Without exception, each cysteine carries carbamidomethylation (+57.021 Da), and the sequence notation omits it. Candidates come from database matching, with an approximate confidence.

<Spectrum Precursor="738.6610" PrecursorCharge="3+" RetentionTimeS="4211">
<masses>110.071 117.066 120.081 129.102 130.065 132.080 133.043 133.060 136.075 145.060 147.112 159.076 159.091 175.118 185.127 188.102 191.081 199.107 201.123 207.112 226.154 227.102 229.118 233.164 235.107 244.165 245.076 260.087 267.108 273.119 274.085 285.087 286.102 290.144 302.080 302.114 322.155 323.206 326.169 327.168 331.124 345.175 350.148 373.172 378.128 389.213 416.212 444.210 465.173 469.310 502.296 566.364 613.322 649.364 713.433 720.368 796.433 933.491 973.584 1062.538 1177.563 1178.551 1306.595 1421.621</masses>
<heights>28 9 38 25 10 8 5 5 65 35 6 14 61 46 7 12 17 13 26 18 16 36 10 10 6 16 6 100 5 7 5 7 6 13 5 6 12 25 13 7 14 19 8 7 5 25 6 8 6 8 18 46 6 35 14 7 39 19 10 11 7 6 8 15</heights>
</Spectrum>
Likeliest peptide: SGDIAYWDEDEHFFIVDR, probability 0.50; or SGDLAYWDEDEHFFIVDR, probability 0.50
These differ only by I and L, which have the same mass.
Peak identities (top candidate):
| m/z | ion |
|---|---|
| 260.087 | b3 |
| 136.075 | immonium Y |
| 159.091 | immonium W |
| 175.118 | y1 |
| 796.433 | y6 |
| 120.081 | immonium F |
| 649.364 | y5 |
| 145.060 | b2 |
| 110.071 | immonium H |
| 201.123 | internal DI-CO |
| 389.213 | y3 |
| 345.175 | a4 |
| 933.491 | y7 |
| 502.296 | y4 |
| 207.112 | internal AY-CO |
| 1421.621 | y11 |
| 290.144 | y2 |
| 322.155 | internal YW-CO |
| 1062.538 | y8 |
| 229.118 | internal DI |
| 117.066 | a2 |
| 1306.595 | y10 |
| 444.210 | b5 |
| 350.148 | internal YW |
| 1177.563 | y9 |
| 373.172 | b4 |
| 273.119 | y2-NH3 |
| 185.127 | internal IA |
| 245.076 | internal DE |
| 416.212 | a5 |
| 302.114 | internal WD |
| 235.107 | internal AY |
| 465.173 | internal YWD |
| 267.108 | internal EH |

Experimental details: Proteins were subjected to digestion with trypsin. Instrument used: Q Exactive. Fragmentation used: HCD.